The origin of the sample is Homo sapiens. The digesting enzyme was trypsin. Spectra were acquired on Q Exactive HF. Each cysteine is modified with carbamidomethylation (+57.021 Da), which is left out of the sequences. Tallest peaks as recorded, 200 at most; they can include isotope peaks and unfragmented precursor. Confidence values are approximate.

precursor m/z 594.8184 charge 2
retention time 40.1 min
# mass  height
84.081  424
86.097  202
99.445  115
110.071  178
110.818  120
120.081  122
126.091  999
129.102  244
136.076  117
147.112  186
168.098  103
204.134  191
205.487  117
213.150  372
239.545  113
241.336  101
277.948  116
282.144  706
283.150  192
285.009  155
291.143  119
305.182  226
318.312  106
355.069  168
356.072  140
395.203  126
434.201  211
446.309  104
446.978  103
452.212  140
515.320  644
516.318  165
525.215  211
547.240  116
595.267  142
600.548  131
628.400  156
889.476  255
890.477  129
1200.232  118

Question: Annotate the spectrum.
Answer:
m/z 84.081: Imm-K-NH3
m/z 86.097: Imm-L/I
m/z 126.091: Imm-K(ac)-NH3
m/z 129.102: y1-H2O
m/z 147.112: y1
m/z 204.134: y2
m/z 282.144: b2-H2O
m/z 283.150: b2-H2O 13C
m/z 305.182: y3
m/z 515.320: y5
m/z 628.400: y6
m/z 889.476: y8
m/z 890.477: y8 13C

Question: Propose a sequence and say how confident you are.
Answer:
1. EK[+42.0106]CTLPLTGK - confident, 99%

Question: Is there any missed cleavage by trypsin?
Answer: No missed cleavages.

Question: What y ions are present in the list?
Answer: y1, y2, y3, y5, y6 and y8.

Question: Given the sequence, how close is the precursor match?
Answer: Since the calculated m/z is 594.8183, the error works out to +0.2 ppm.